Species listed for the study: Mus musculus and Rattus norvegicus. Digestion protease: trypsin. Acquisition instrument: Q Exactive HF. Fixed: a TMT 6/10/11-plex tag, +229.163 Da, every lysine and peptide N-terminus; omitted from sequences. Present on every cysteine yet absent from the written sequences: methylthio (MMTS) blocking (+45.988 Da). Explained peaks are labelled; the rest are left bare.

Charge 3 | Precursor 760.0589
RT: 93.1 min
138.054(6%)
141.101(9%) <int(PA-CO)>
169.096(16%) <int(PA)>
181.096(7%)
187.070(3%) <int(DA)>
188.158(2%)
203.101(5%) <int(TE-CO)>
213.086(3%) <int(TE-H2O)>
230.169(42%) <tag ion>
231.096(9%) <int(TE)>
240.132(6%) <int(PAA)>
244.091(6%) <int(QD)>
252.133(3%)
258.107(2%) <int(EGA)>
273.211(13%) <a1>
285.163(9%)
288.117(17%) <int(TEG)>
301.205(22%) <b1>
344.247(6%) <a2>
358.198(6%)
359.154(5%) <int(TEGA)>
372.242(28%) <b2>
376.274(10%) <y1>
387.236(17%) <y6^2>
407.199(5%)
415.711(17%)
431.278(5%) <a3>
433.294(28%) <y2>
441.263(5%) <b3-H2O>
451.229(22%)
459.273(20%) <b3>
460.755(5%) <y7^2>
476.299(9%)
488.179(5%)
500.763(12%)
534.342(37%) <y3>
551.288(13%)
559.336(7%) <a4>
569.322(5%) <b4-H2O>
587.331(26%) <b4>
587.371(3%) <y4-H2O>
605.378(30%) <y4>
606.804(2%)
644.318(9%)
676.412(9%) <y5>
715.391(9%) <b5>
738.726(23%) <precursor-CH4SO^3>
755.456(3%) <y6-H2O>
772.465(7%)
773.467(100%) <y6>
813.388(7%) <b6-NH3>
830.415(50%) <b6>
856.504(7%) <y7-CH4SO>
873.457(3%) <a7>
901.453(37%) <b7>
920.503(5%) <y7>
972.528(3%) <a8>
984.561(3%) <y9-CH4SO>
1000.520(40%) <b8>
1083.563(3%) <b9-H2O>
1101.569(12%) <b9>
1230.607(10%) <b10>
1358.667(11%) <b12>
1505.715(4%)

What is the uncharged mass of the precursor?
2277.155 Da = 3 × (m/z − 1.00728).

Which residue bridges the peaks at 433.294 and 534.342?
It works out to 101.048, which fits threonine (T) (residue mass 101.048).

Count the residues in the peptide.
It contains 19 residues.

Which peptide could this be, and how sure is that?
AASQQDAVTEGAM(+15.99)PAATGK (high)

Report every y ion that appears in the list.
y1, y2, y3, y4, y5, y6 and y7.